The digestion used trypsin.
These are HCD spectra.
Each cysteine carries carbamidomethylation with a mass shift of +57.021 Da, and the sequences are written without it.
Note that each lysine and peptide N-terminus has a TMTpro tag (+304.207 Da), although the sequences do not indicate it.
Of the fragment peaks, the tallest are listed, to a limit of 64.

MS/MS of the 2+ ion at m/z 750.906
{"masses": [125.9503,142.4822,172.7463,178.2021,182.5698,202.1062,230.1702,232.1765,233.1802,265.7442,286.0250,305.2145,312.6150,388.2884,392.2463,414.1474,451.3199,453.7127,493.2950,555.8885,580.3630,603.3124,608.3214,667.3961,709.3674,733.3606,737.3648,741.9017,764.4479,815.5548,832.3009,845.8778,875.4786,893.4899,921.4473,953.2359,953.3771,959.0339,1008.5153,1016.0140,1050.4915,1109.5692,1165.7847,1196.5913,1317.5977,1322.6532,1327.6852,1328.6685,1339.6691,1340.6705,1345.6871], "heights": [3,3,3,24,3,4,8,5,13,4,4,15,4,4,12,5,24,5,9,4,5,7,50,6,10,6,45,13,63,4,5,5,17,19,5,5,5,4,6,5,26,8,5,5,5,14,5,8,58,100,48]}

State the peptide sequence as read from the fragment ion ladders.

The precursor ion (m/z 750.906, charge 2+) has a neutral mass of 1499.797 Da.

From the C-terminus, the y series, with water plus one proton (19.018) as its origin:
y1 451.3199: +432.3021 = K(+304.21)
y2 580.3630: +129.0431 = E
y3 667.3961: +87.0331 = S
y4 764.4479: +97.0518 = P
y5 893.4899: +129.0420 = E
y6 1008.5153: +115.0254 = D
y7 1109.5692: +101.0539 = T
The gap from the last y ion to the whole peptide (MH+) is 391.24, which corresponds to S with the terminal +304.21

b fragments, read from the N-terminus, starting with one proton (1.007):
b1 392.2463: +391.2390 = S with the terminal +304.21
b2 493.2950: +101.0487 = T
b3 608.3214: +115.0264 = D
b4 737.3648: +129.0434 = E
b6 921.4473: +184.0825 = tentatively P + S, order unknown
b7 1050.4915: +129.0442 = E
From the final b ion to the full peptide (MH+, water subtracted): 432.30 = K(+304.21)

Matched peptide: STDEPSEK. Calculated mass: 1499.796 Da.

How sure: firm, 99%
Matched peaks:
305.21,intact tag
392.25,b1
451.32,y1
493.30,b2
580.36,y2
608.32,b3
667.40,y3
709.37,a4
737.36,b4
741.90,p-H2O(2+)
764.45,y4
875.48,y5-H2O
893.49,y5
921.45,b6
1008.52,y6
1050.49,b7
1109.57,y7